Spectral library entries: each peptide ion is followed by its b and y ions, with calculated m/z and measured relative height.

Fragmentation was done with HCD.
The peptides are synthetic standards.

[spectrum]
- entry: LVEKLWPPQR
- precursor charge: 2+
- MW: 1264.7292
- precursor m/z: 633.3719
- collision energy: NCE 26
# M/Z;Int.;Ion
175.119;14;y1
213.160;15;b2
342.202;4;b3
400.230;4;y3
462.774;12;y7++
470.297;5;b4
497.283;100;y4
527.296;17;y8++
583.381;32;b5
683.362;70;y5
769.461;39;b6
796.446;43;y6
924.541;6;y7
1053.584;14;y8

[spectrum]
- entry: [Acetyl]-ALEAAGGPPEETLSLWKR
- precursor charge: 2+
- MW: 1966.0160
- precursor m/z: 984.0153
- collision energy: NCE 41
# M/Z;Int.;Ion
175.119;28;y1
227.139;81;b2
303.214;9;y2
356.182;100;b3
427.219;41;b4
489.293;13;y3
498.256;8;b5
555.277;3;b6
602.377;7;y4
629.843;10;y10++
678.370;14;y11++
689.409;15;y5
802.493;8;y6
903.541;18;y7
1032.584;17;y8
1161.626;10;y9
1258.679;28;y10
1355.732;19;y11
1412.753;9;y12
1469.775;18;y13
1540.812;7;y14
1611.849;3;y15

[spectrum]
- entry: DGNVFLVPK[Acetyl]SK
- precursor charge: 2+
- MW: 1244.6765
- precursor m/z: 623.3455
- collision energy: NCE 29
# M/Z;Int.;Ion
147.113;3;y1
173.056;3;b2
234.145;3;y2
287.099;43;b3
386.167;23;b4
404.250;2;y3
501.303;100;y4
533.235;6;b5
600.372;32;y5
646.320;7;b6
713.456;33;y6
745.388;2;b7
860.524;75;y7
959.592;7;y8

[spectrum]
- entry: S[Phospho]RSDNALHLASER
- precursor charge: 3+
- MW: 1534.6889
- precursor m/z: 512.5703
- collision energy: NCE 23
# M/Z;Int.;Ion
175.119;14;y1
356.127;4;b6++
356.690;80;y6++
391.194;15;y3
412.669;3;b7++
413.233;8;y7++
462.231;81;y4
481.198;91;b8++
505.773;42;y9++
526.166;11;b4
537.740;35;b9++
573.259;10;b10++
575.315;100;y5
606.802;8;y11++
640.209;5;b5
681.296;10;b12++
711.246;31;b6
712.374;44;y6
824.330;36;b7

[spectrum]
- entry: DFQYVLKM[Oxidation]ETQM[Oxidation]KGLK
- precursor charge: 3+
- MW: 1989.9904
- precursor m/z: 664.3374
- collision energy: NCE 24
# M/Z;Int.;Ion
263.103;31;b2
391.161;38;b3
411.231;8;y7++
554.225;15;b4
613.318;15;y10++
653.293;8;b5
669.860;38;y11++
719.394;46;y12++
720.407;23;y6
800.925;100;y13++
864.955;54;y14++

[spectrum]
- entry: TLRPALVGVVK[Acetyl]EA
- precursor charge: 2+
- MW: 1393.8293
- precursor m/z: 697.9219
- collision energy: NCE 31
# M/Z;Int.;Ion
219.098;7;y2
371.240;14;b3
389.203;34;y3
404.756;9;b8++
454.290;13;b9++
488.271;6;y4
503.824;2;b10++
539.330;7;b5
588.877;8;b11++
652.414;13;b6
653.398;3;b12++
743.430;2;y7
751.482;27;b7
808.504;32;b8
907.572;79;b9
1006.641;100;b10
1176.746;44;b11
1180.705;3;y11

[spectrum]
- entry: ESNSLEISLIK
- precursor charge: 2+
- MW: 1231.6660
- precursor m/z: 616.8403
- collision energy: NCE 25
# M/Z;Int.;Ion
147.113;20;y1
217.082;9;b2
260.197;13;y2
331.125;3;b3
373.281;7;y3
418.157;6;b4
451.781;2;y8++
460.313;39;y4
508.803;6;y9++
531.241;4;b5
552.319;2;y10++
573.397;39;y5
660.284;2;b6
702.440;100;y6
773.368;1;b7
815.524;43;y7
902.556;29;y8
1016.599;20;y9
1086.568;2;b10
1103.631;3;y10

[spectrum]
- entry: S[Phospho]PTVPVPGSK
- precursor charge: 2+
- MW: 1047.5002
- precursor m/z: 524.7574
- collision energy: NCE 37
# M/Z;Int.;Ion
147.113;8;y1
234.145;6;y2
265.058;5;b2
291.166;6;y3
292.674;3;y6++
366.106;1;b3
388.219;100;y4
487.287;4;y5
584.340;40;y6
683.409;6;y7
784.456;1;y8

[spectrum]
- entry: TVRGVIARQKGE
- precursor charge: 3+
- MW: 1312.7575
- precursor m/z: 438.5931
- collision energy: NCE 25
# M/Z;Int.;Ion
148.060;29;y1
201.123;3;b2
205.082;36;y2
257.161;5;b5++
313.703;3;b6++
333.177;4;y3
344.690;3;y6++
357.224;2;b3
401.233;6;y7++
414.246;3;b4
427.272;17;b8++
461.235;3;y4
479.277;7;y9++
491.301;14;b9++
513.314;29;b5
555.349;100;b10++
557.328;3;y10++
583.859;55;b11++
606.862;2;y11++
617.337;3;y5
626.398;5;b6
688.374;12;y6